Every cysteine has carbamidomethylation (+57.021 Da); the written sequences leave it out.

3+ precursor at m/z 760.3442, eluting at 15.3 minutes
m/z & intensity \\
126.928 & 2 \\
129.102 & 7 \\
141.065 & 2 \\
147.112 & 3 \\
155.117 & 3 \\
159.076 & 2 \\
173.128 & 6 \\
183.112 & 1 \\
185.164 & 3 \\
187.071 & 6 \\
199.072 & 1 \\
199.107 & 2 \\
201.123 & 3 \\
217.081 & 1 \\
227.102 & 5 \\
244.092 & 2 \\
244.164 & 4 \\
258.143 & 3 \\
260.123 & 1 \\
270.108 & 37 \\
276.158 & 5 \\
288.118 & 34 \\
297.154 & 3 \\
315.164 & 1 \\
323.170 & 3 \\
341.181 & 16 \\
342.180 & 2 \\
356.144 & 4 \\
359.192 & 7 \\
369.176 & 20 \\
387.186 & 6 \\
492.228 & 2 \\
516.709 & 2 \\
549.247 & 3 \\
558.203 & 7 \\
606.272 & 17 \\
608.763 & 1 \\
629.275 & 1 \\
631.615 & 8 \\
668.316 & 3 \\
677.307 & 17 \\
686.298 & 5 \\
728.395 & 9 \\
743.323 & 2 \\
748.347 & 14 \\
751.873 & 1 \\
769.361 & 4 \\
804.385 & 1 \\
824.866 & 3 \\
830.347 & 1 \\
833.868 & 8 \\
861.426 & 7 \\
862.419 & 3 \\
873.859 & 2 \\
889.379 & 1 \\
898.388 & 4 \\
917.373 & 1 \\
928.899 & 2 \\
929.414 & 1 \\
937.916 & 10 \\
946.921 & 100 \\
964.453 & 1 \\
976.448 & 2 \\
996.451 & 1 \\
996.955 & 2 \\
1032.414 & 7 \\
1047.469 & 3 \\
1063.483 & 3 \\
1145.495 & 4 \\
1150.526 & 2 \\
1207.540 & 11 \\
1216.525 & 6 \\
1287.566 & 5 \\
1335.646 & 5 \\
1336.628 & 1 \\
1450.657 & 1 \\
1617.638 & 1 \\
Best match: ADTVPEESDKGSSDLAAGGSEEK
Conf.: 99%
Runners-up: nothing close
PTMs: none
Calculated mass: 2278.0085 Da
Matched intensity: 81%
Cleavages seen: 21 of 22
Order not fixed by the main ion series: A1-D2
Assigned peaks: 147.112 is y1; 276.158 is y2; 492.228 is y4; 549.247 is y5; 606.272 is y6; 677.307 is y7; 748.347 is y8; 861.426 is y9; 976.448 is y10; 1063.483 is y11; 1150.526 is y12; 1207.540 is y13; 1335.646 is y14; 668.316 is y14++; 1450.657 is y15; 769.361 is y16++; 833.868 is y17++; 898.388 is y18++; 946.921 is y19++; 996.451 is y20++; 187.071 is b2; 288.118 is b3; 387.186 is b4; 1216.525 is b12; 608.763 is b12++; 937.916 is b20++; 129.102 is y1-H2O; 258.143 is y2-H2O; 824.866 is y17-H2O++; 889.379 is y18-H2O++; 270.108 is b3-H2O; 369.176 is b4-H2O; 928.899 is b20-H2O++; 929.414 is b20-NH3++; 159.076 is a2; 260.123 is a3; 359.192 is a4; 173.128 is internal TV-CO; 183.112 is internal TV-H2O; 199.072 is internal DT-H2O; 199.107 is internal PE-CO; 201.123 is internal TV; 217.081 is internal DT; 227.102 is internal PE; 356.144 is internal PEE; 558.203 is internal PEESD; 686.298 is internal PEESDK; 996.955 is y20++ isotope

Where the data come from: Proteolysis: trypsin. Fragment ions were generated by HCD.